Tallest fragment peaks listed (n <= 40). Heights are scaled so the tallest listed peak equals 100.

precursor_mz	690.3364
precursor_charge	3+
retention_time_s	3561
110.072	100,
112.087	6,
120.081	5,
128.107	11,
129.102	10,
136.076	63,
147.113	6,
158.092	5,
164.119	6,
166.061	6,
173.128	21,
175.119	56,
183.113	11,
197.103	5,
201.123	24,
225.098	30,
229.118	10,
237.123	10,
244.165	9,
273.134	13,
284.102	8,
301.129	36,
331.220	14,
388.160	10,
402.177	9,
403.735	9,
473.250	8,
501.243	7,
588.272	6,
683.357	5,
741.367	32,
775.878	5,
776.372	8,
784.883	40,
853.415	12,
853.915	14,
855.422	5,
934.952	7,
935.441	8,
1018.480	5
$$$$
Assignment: VTYHSPSYVYHQFERR (90%)
Molecular formula: C95H133N27O26
Monoisotopic mass: 2067.9915 Da
Precursor error: -2.0 ppm
Cleavages seen: 6 of 15
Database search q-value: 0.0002
Neutral mass: 2067.987 Da
Assignments:
y1	175.119
y2	331.220
y11++	741.367
y12++	784.883
y13++	853.415
y14++	934.952
b2	201.123
b4	501.243
b5	588.272
y1-NH3	158.092
y6-NH3	855.422
y7-NH3	1018.480
y12-H2O++	775.878
y12-NH3++	776.372
b2-H2O	183.113
a2	173.128
a4	473.250
int HS-CO	197.103
int HS	225.098
int YH-CO	273.134
int YH	301.129
int YHS	388.160
int TYH	402.177
imm(H)	110.072
imm(R-NH3)	112.087
imm(F)	120.081
imm(Y)	136.076
y13++ 13C	853.915

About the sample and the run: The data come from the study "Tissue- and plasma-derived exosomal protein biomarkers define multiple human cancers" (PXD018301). Species in the dataset: Homo sapiens and Mus musculus. Conditions of this sample: strain: Pan02 (pancreatic cancer cell line); material: exosomes from cell culture supernatant; extract: sequential ultracentrifugation, tryptic digest. Proteins were digested with trypsin. Tandem mass spectra were obtained by HCD.